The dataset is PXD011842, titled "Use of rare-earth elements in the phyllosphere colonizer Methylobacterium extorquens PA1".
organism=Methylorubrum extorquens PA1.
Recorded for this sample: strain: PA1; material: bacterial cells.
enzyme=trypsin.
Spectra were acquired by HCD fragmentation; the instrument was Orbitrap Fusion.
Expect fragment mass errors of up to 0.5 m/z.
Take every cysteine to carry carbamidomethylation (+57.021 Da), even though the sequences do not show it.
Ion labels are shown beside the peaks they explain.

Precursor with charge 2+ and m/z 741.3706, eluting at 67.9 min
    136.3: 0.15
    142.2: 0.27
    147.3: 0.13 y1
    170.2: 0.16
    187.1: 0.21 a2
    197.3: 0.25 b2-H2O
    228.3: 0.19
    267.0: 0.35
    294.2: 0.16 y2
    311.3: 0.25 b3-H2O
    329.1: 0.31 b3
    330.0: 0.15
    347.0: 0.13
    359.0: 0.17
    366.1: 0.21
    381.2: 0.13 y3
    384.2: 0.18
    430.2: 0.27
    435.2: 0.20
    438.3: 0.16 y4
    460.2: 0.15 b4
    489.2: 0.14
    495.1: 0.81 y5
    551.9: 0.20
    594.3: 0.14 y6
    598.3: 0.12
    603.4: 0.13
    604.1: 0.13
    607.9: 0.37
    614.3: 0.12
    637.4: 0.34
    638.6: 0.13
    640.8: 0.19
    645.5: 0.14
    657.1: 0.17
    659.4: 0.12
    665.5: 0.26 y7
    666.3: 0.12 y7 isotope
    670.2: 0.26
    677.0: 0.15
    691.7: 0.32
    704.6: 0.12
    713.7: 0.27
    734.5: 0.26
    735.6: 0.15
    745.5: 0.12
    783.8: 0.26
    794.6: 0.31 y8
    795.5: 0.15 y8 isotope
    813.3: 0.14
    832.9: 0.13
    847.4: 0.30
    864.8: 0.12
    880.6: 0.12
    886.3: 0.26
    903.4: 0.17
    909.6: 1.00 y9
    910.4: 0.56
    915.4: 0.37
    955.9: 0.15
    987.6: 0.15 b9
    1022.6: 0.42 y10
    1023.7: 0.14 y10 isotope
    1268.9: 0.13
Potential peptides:
1. ITNMLDEAVGGSFK - 0.99
Mods: none; Chemical formula: C64H104N16O22S; Calculated mass: 1480.7232 Da; Matched intensity: 37%; Backbone bonds with an ion: 11 of 13; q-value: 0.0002; Measured neutral mass: 1480.727 Da